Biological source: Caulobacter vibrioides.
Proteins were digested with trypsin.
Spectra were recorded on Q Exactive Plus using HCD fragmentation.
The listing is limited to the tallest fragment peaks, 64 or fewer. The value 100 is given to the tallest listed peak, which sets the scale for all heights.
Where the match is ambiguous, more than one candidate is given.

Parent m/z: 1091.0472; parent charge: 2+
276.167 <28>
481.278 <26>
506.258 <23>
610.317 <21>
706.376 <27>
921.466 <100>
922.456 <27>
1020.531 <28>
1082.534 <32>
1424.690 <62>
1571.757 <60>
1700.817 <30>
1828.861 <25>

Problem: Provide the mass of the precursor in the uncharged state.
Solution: The expression (m/z − 1.00728) × 2 evaluates to 2180.080 Da.

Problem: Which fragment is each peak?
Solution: 276.167 is y2 +TR, 506.258 is y4 +TE, 706.376 is y6 +SI, 921.466 is y8 +SQ, 1020.531 is y9 +V, 1424.690 is y12 +FEQ, 1571.757 is y13 +F, 1700.817 is y14 +E, 1828.861 is y15 +Q, 481.278 is b4, 610.317 is b5 +E, 1082.534 is prec-17^2

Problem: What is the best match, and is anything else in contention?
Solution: [-17.0265]-QIKQEFFEQVSQSITETR
Confidence in the match: firm, 99%